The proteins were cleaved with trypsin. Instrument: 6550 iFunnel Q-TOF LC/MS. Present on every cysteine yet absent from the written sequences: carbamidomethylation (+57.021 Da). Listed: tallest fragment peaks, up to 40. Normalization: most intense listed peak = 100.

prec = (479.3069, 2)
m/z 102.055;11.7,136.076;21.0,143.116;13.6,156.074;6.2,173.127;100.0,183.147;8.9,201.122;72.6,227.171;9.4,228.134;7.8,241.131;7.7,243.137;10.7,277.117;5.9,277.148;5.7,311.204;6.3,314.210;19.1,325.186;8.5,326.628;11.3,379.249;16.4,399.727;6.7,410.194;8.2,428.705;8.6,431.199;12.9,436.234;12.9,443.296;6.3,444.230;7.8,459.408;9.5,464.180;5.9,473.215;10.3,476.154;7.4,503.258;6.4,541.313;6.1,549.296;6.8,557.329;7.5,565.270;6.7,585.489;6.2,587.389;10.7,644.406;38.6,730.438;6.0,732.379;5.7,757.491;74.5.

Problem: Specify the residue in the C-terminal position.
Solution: Arginine [R].

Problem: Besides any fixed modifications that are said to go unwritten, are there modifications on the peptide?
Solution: None.

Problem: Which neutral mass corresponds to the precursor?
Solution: 956.599 Da [(m/z − 1.00728) × 2].

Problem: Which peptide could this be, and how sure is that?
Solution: TVIGSVLLR [fairly high]

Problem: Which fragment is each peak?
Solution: a2+ (173.127) | b2+ (201.122) | b3+ (314.210) | y7++ (379.249) | b6+ (557.329) | y5+ (587.389) | y6+ (644.406) | y7+ (757.491)